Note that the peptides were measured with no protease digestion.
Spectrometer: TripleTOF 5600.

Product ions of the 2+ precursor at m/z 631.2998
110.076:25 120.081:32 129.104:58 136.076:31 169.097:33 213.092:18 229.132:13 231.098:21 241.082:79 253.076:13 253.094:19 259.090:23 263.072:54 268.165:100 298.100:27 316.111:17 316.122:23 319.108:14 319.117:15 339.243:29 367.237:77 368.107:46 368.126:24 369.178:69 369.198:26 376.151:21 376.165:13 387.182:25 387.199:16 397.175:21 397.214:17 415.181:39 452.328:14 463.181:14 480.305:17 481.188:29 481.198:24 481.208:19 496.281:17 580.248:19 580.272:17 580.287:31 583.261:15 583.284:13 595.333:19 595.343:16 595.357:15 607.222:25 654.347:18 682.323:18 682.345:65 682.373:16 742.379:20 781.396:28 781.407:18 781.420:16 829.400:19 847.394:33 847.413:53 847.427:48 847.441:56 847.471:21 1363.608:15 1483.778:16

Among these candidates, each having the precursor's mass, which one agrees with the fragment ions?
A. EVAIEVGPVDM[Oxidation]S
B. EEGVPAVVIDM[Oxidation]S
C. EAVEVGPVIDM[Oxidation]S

Which one? B, EEGVPAVVIDM[Oxidation]S. Count the b and y ions that match: 1 for A, 10 for B and 5 for C.

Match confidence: high
Matched peaks:
| m/z | ion |
|---|---|
| 231.10 | a2 |
| 241.08 | b2-18 |
| 259.09 | b2 |
| 268.17 | int(VPA) |
| 298.10 | b3-18 |
| 316.11 | b3 |
| 368.11 | y3 |
| 376.15 | int(IDM[Oxidation]) |
| 397.18 | b4-18 |
| 415.18 | b4 |
| 463.18 | y4-18 |
| 481.20 | y4 |
| 580.27 | y5 |
| 583.26 | b6 |
| 595.34 | int(PAVVID) |
| 654.35 | a7 |
| 682.35 | b7 |
| 781.41 | b8 |
| 829.40 | y8-18 |
| 847.43 | y8 |